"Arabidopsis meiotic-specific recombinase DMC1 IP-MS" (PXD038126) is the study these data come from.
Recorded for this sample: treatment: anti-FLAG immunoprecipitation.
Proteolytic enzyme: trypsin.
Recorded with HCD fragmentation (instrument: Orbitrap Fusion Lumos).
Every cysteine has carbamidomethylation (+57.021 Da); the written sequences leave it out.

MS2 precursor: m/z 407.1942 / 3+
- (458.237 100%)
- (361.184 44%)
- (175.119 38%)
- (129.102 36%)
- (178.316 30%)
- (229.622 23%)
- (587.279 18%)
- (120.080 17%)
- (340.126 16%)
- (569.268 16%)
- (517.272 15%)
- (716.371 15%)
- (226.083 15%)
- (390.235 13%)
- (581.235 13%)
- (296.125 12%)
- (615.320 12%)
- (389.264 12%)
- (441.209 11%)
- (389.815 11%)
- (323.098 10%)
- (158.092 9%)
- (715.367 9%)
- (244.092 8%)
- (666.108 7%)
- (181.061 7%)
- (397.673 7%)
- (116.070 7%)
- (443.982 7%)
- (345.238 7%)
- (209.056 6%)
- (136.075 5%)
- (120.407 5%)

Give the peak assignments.
175.119	y1
361.184	y3
458.237	y4
229.622	y4^2
587.279	y5
715.367	y6
244.092	b2
158.092	y1-17
441.209	y4-17
569.268	y5-18
226.083	b2-18
340.126	b3-18
120.080	imm(F)

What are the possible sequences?
ENNFKEPGER
Est. probability: 99%